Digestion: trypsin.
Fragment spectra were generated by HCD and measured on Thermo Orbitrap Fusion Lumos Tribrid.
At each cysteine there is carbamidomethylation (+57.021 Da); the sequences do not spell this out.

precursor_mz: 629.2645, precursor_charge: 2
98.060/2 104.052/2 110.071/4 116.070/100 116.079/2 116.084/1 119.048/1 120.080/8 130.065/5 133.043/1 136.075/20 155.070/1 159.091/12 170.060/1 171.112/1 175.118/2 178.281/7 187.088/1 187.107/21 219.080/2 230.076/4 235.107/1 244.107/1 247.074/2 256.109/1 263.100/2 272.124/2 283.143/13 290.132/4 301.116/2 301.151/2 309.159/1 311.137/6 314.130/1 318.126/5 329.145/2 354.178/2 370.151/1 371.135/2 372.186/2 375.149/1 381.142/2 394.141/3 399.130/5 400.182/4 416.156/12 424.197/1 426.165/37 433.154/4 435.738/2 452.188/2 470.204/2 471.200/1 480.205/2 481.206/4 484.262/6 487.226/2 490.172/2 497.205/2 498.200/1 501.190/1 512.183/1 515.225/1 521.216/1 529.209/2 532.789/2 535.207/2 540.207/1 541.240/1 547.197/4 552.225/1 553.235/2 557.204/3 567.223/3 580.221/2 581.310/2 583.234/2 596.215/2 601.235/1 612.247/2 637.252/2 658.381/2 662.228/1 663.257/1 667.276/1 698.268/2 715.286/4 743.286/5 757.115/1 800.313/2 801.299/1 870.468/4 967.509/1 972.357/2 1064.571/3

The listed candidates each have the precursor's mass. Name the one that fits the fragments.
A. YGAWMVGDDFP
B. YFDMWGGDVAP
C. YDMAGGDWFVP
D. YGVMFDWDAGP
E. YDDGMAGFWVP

Which one? B, YFDMWGGDVAP.

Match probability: 99%
Peak labels:
y1: 116.070
y2: 187.107
b2: 311.137
b3: 426.165
b4: 557.204
b5: 743.286
b6: 800.313
b8: 972.357
y1-H2O: 98.060
a2: 283.143
a4: 529.209
a5: 715.286
internal VA: 171.112
internal DM-CO: 219.080
internal GGD: 230.076
internal FD-CO: 235.107
internal WG: 244.107
internal DM: 247.074
internal FD: 263.100
internal GDV: 272.124
internal MW-CO: 290.132
internal MW: 318.126
internal GGDV: 329.145
internal MWG: 375.149
internal FDM: 394.141
internal WGGD: 416.156
internal DMW: 433.154
internal DMWG: 490.172
internal FDMW: 580.221
immonium M: 104.052
immonium F: 120.080
immonium Y: 136.075
immonium W: 159.091